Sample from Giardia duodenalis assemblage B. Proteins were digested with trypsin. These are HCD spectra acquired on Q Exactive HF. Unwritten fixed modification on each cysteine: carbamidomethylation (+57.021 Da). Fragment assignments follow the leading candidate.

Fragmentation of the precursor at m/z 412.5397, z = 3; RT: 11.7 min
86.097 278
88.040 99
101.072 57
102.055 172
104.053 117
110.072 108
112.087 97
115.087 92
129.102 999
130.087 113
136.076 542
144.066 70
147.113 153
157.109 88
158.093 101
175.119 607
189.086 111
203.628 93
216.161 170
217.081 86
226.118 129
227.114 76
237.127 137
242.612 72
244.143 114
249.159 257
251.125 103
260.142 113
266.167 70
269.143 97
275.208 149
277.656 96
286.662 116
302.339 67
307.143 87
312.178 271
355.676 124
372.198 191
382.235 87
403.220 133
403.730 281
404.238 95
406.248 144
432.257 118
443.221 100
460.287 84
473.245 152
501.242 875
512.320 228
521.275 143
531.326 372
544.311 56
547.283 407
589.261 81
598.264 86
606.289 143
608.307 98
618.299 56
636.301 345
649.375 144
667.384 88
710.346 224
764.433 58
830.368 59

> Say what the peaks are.
88.040 (immonium D); 101.072 (immonium Q); 102.055 (immonium E); 104.053 (immonium M); 112.087 (immonium R-NH3); 129.102 (y1-H2O); 130.087 (y1-NH3); 147.113 (y1); 203.628 (y3++); 227.114 (b2-NH3); 242.612 (b4-NH3++); 244.143 (b2); 251.125 (b4++); 275.208 (y2); 372.198 (b3); 406.248 (y3); 473.245 (a4); 501.242 (b4); 521.275 (y4); 636.301 (y5); 830.368 (b7)

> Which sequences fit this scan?
SRQEVDDMKK (prob. 99%)

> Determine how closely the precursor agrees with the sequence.
Theoretical m/z 412.5398; mass error -0.3 ppm.

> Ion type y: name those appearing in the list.
y1, y2, y3, y4 and y5.